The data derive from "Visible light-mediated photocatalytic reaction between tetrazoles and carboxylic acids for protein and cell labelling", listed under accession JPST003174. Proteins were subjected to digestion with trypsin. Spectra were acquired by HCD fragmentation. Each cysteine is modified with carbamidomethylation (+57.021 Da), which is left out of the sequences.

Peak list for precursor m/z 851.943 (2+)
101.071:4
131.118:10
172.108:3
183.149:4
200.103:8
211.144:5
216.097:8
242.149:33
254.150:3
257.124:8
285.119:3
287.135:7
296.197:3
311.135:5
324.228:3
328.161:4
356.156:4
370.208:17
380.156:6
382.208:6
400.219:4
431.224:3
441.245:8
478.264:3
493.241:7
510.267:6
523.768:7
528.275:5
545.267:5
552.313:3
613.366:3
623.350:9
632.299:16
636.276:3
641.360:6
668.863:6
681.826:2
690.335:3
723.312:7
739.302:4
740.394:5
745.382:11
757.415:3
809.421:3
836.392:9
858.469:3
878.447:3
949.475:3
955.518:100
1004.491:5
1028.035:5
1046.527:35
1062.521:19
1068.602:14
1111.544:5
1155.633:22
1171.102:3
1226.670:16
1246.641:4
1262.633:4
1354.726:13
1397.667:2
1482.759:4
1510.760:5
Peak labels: 636.276 (y5), 723.312 (y6 +S), 836.392 (y7 +L), 949.475 (y8 +L), 1062.521 (y9 +P[+15.9949]), 1262.633 (y11 +SL), 242.149 (b2 +LQ), 370.208 (b3 +Q), 441.245 (b4 +A), 528.275 (b5 +S), 641.360 (b6 +L), 510.267 (b5-H2O), 623.350 (b6-H2O), 613.366 (a6), 287.135 (internal-QAS), 328.161 (internal-QQA), 400.219 (internal-QASL), 101.071 (Imm-Q)
Candidate: LQQASLP[+15.9949]LLSNTNCK
Assignment confidence: medium